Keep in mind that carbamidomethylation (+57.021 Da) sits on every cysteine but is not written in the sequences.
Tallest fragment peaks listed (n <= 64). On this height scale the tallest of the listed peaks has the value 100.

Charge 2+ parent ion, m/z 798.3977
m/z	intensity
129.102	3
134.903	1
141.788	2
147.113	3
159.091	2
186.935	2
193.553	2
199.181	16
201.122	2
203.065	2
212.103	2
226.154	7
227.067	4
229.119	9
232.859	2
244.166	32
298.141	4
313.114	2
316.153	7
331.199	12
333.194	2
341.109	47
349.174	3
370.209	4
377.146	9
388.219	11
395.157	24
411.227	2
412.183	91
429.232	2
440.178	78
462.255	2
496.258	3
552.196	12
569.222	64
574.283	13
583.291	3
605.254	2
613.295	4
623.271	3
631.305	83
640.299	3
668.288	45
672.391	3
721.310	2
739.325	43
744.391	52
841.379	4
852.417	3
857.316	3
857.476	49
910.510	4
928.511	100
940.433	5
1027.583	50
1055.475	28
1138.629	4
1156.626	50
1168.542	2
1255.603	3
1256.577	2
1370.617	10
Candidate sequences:
1. (pyro)-QDNVEVALLGGEGSPK: 0.99
Mods: cyclisation to pyroglutamate on the N-terminus
Elemental formula: C68H110N18O26
Explained intensity: 85%
Neutral mass: 1594.781 Da
Peak assignments:
129.102  y1-H2O
147.113  y1
201.122  int. VE-CO
226.154  y2-H2O
227.067  b2
229.119  int. VE
244.166  y2
313.114  a3
331.199  y3
341.109  b3
370.209  y4-H2O
388.219  y4
412.183  a4
440.178  b4
552.196  b5-NH3
569.222  b5
574.283  y6
613.295  y7-H2O
631.305  y7
640.299  a6
668.288  b6
721.310  b7-H2O
739.325  b7
744.391  y8
852.417  b8
857.476  y9
910.510  y10-H2O
928.511  y10
1027.583  y11
1156.626  y12

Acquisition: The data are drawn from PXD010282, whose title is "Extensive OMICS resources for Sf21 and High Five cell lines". Species listed for the study: Spodoptera frugiperda and Trichoplusia ni. The sample: strain: High Five; material: cells; extract: tryptic peptides, high pH reversed-phase prefractionated; method: MaxQuant Andromeda peak list, HCD FTMS. Proteins were proteolysed with trypsin. Fragments with a clear isotope pattern were recalculated as singly charged ions.